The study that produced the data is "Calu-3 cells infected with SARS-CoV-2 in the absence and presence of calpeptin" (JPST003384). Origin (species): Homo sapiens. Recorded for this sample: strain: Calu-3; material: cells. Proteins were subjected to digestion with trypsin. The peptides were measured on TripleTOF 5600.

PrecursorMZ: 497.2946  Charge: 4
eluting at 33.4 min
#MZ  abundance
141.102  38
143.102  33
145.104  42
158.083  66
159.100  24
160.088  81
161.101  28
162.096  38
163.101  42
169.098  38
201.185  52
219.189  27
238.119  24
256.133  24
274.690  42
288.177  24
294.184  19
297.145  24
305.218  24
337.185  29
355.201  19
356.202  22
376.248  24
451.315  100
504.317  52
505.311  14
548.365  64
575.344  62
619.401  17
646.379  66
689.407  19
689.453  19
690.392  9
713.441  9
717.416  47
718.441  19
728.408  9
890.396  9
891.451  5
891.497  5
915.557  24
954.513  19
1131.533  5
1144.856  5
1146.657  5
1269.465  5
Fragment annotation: y_1 = 451.315, y_2 = 548.365, y_2^2 = 274.690, y_3 = 619.401, y_6 = 915.557, b_1 = 376.248, b_2 = 504.317, b_3 = 575.344, b_4 = 646.379, b_5 = 717.416, b_8-H2O = 954.513
Proposed peptide: (itraq8)-AQAAAPASVPAQAPK(itraq8) - 99%
PTMs: an iTRAQ 8-plex tag on the N-terminus and an iTRAQ 8-plex tag on K15
From protein: Large ribosomal subunit protein eL29 (RPL29, P47914)
Residues: 135-149
Measured neutral mass: 1985.149 Da
Order taken from the database: P6-V9, P10-Q12